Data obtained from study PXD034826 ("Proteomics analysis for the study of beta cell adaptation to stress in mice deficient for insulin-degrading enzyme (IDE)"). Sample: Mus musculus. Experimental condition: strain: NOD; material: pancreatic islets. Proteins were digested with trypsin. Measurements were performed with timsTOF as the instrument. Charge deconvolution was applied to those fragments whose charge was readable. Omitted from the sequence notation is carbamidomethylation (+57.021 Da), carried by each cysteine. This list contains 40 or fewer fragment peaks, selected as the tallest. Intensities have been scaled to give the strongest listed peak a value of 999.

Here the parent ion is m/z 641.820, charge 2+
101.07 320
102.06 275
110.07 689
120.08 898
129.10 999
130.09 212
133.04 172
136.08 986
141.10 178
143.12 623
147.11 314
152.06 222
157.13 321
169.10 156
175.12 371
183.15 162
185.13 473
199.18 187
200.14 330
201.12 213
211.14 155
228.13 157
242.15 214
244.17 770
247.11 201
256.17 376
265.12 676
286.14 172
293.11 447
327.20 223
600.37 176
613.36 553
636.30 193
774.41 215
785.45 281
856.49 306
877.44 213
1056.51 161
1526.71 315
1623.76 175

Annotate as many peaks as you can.
y1+ = 147.11, y2+ = 244.17, y5+ = 636.30, y7+ = 877.44, b2+ = 293.11, y1-H2O+ = 129.10, y1-NH3+ = 130.09, a1+ = 102.06, a2+ = 265.12, imm. Q = 101.07, imm. Y = 136.08

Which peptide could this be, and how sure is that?
EYLLQYNDPK (0.99)